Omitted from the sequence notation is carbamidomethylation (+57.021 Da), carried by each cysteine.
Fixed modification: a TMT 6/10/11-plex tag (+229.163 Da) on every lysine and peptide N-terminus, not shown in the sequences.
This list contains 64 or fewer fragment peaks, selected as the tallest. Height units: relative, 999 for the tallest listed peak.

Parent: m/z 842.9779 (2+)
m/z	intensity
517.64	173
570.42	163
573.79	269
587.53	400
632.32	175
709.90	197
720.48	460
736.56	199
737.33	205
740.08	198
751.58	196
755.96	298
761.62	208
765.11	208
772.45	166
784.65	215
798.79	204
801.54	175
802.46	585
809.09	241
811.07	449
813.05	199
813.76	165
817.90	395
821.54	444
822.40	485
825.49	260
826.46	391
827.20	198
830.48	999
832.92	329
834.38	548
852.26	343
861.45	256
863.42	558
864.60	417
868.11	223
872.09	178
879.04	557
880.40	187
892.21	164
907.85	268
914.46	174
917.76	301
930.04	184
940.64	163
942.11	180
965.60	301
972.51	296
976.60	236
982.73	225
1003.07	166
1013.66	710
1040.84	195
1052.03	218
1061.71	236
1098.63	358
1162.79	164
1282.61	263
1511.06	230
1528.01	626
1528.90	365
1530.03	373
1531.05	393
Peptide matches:
1. KFEIWYNAR (prob. 0.95)
Mods: only the fixed ones; Calculated monoisotopic mass: 1683.9503 Da; Precursor mass error: -5.3 ppm; Share of listed intensity explained: 18%; Bonds covered: 6 of 8; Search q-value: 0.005; Taxon: Homo sapiens; Order taken from the database: F2-E3, Y6-N7
Ions assigned:
587.53 → b1
720.48 → b7++
822.40 → y6
834.38 → precursor-H2O++
863.42 → b3
976.60 → b4
1098.63 → y8
1162.79 → b5
1511.06 → b8

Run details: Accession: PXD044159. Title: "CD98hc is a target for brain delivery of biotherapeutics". Species sampled: Homo sapiens. The digestion used trypsin. MS/MS on Orbitrap Fusion, fragmentation by CID. MS2 resolution: low (0.5 m/z tolerance).